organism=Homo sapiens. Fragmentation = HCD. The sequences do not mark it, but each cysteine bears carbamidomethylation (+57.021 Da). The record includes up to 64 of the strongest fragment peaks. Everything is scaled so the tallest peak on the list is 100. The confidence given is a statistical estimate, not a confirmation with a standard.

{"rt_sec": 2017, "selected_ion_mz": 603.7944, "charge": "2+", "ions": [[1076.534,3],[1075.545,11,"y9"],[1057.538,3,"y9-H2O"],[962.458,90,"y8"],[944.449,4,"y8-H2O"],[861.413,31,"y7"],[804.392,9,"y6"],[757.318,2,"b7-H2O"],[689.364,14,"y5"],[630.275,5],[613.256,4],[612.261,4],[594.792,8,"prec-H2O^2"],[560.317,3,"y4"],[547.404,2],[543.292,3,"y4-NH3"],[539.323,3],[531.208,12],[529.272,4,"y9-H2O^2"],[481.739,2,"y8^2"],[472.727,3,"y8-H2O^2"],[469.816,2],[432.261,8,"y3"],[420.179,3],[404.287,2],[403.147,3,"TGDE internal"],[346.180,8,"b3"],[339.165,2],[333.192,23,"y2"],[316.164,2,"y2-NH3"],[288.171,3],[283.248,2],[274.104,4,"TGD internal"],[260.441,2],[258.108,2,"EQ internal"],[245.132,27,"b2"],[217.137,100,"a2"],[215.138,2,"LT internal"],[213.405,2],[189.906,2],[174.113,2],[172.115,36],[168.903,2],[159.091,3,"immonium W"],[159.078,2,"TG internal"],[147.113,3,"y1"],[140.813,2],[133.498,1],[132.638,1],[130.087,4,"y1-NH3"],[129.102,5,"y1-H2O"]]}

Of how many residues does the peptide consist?
A total of 10 residues.

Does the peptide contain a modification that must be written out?
Modifications to report: none.

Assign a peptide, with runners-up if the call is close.
MLTGDEQVWK, confident

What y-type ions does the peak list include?
y1, y2, y3, y4, y5, y6, y7, y8 and y9.

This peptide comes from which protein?
Histone-lysine N-methyltransferase SMYD3 (SMYD3, Q9H7B4), residues 275 to 284.

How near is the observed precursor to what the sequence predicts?
Using the theoretical m/z of 603.7948, one obtains an error of -0.7 ppm.

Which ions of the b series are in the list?
b2 and b3.